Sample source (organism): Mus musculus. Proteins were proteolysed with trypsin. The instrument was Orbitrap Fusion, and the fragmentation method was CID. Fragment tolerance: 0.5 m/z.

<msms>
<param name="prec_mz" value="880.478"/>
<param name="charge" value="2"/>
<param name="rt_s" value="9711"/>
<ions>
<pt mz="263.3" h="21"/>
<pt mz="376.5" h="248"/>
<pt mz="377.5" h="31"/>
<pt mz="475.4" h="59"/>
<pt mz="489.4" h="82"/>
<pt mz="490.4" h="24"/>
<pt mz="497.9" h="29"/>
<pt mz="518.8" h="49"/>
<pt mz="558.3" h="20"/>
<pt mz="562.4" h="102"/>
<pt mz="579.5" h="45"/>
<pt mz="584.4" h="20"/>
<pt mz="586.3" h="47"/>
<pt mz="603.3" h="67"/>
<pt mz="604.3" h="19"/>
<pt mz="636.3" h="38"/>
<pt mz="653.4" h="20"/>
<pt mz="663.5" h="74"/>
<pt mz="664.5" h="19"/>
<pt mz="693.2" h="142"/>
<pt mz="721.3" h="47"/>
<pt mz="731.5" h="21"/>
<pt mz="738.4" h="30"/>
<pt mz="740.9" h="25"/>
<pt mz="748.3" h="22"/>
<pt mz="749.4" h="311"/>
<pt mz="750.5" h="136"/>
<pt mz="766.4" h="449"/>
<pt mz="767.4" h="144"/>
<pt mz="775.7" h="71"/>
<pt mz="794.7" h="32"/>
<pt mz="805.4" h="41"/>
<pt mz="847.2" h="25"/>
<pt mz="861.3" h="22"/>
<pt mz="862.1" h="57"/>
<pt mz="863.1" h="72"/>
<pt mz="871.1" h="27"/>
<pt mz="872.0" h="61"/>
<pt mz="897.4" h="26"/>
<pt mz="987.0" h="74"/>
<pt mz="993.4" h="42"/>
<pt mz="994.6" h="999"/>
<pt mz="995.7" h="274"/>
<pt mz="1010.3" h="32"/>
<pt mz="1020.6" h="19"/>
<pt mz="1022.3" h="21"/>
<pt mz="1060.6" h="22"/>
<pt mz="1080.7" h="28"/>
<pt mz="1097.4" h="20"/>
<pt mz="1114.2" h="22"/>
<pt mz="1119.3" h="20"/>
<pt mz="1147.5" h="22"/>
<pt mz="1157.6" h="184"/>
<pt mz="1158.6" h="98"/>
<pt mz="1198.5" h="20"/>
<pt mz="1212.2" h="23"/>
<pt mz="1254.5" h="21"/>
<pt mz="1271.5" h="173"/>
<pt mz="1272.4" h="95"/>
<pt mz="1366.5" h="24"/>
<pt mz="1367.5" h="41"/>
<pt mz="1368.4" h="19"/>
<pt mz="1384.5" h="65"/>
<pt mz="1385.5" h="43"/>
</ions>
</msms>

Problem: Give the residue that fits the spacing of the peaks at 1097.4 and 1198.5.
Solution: The observed gap, 101.1, agrees with the residue mass of threonine (T), 101.0.

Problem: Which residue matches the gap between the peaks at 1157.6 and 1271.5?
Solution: The separation is 113.9, consistent with asparagine (N) at residue mass 114.0.

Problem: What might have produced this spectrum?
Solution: DFLLNYPFSTSVK[TMT6plex] - almost certain

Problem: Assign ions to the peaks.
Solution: b2 (263.3) | y1 (376.5) | y1 M+1 (377.5) | y2 (475.4) | b4 (489.4) | b4 M+1 (490.4) | y7^2+ (497.9) | y3 (562.4) | y8^2+ (579.5) | b5-NH3 (586.3) | b5 (603.3) | b5 M+1 (604.3) | y4 (663.5) | y4 M+1 (664.5) | y10^2+ (693.2) | a6 (738.4) | b6-H2O (748.3) | y11^2+ (749.4) | b6 (766.4) | b6 M+1 (767.4) | b8-NH3 (993.4) | y7 (994.6) | y7 M+1 (995.7) | b9-NH3 (1080.7) | b9 (1097.4) | y8 (1157.6) | y8 M+1 (1158.6) | b10 (1198.5) | y9 (1271.5) | y9 M+1 (1272.4)

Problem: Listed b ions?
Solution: b2, b4, b5, b6, b9 and b10.

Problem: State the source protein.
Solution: Serine protease 23 (Prss23, Q9D6X6), residues 142 to 154.